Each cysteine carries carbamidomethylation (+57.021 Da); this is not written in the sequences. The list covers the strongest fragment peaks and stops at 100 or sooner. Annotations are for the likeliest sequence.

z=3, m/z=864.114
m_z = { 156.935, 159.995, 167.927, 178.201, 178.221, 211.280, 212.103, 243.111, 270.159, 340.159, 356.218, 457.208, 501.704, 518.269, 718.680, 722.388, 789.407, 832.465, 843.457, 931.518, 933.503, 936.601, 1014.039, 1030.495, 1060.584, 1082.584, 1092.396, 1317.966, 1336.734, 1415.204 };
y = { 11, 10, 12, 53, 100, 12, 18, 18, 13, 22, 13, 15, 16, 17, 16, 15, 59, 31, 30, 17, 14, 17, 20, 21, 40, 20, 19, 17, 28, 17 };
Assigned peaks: 518.269 -> y4; 832.465 -> y7 +VSK; 931.518 -> y8 +V; 1060.584 -> y9 +E; 1336.734 -> y11 +YL; 843.457 -> y14(2+) +SYV; 1014.039 -> y17(2+) +NQV; 212.103 -> int PGG; 243.111 -> int GGQ
Peptide matches:
1. (pyro)-QLPGGQNQVSYVYLEVVSKHFSK (confidence 90%)
Mods: cyclisation to pyroglutamate on the N-terminus; Elemental formula: C119H180N30O35; Monoisotopic mass: 2589.3227 Da; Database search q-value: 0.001; Protein's organism: Macaca mulatta

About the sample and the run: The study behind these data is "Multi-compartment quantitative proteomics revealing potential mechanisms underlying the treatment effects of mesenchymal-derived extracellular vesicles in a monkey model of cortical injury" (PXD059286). Sample from Macaca mulatta. Sample details: material: depleted plasma; health: cortical injury of primary motor cortex; time: 14 days after injury (before second infusion). Enzymatic digestion was performed using trypsin. The spectra come from Orbitrap Fusion Lumos, and fragmentation was by HCD.